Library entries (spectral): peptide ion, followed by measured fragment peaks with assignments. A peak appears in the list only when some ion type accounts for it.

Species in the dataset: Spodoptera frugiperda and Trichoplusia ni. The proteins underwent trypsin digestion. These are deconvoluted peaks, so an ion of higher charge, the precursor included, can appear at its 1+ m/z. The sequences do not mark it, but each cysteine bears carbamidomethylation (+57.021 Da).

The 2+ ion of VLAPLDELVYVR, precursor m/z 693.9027
141.102 2 AP-28 internal
169.097 3 AP internal
175.119 5 y1
183.149 9 PL-28 internal
185.165 18 a2
211.144 4 PL internal
213.160 23 b2
274.189 1 y2
284.197 3 b3
326.172 5 PLD internal
358.162 1 LDE internal
397.208 1 APLD internal
437.251 6 y3
455.214 4 PLDE internal
536.321 8 y4
568.298 3 PLDEL internal
649.406 8 y5
667.364 2 PLDELV internal
778.448 14 y6
893.473 41 y7
1006.559 21 y8
1085.598 1 y9-18
1103.611 100 y9
1174.649 37 y10
Match probability: 0.99